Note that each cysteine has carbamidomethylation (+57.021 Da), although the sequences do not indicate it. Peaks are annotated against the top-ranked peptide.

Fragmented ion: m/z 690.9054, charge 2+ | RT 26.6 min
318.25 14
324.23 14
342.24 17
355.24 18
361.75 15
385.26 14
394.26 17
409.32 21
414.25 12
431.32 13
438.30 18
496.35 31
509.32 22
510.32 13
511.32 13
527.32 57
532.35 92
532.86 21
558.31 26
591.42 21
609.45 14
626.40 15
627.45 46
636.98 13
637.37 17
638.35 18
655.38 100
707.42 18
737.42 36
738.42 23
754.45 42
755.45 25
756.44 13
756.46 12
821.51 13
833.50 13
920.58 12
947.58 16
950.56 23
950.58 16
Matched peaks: 318.25 y(3), 431.32 y(4), 627.45 y(6), 342.24 b(3), 527.32 b(5), 655.38 b(7), 754.45 b(8), 950.56 b(10), 609.45 y(6)-H2O, 324.23 b(3)-H2O, 438.30 b(4)-H2O, 509.32 b(5)-H2O, 637.37 b(7)-H2O, 638.35 b(7)-NH3, 737.42 b(8)-NH3, 833.50 b(9)-H2O, 755.45 b(8) iso1
Suggested sequence: ELVNAGAVPVLVSL
Conf.: 0.90
Molecular formula: C63H109N15O19
Error: -4.5 ppm
Bonds covered: 6 of 13
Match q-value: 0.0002
Protein: Vacuolar protein 8 (VAC8, P39968)
Position in protein: 203-216
Protein's organism: Saccharomyces cerevisiae
Termini: one end was not made by the enzyme
Residues the ladder does not order: E1-V3, N4-A5, G6-A7, P9-V10, V12-L14

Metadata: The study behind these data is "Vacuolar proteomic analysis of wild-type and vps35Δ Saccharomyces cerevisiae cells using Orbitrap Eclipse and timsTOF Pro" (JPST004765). The sample was obtained from Saccharomyces cerevisiae. Label-free proteomics of vacuoles isolated from wild-type and vps35Δ (retromer-deficient) Saccharomyces cerevisiae BY4741 cells harvested at stationary phase. The aim is to identify retromer cargoes that accumulate on vacuoles when retromer fails and that promote vacuolar membrane curvature linked to lipid droplet degradation. Sample details: strain: BY4741; material: isolated vacuoles; genotype: wild type; time: stationary phase. Digested with trypsin. Fragments were measured at unit resolution, so match them within 0.5 m/z.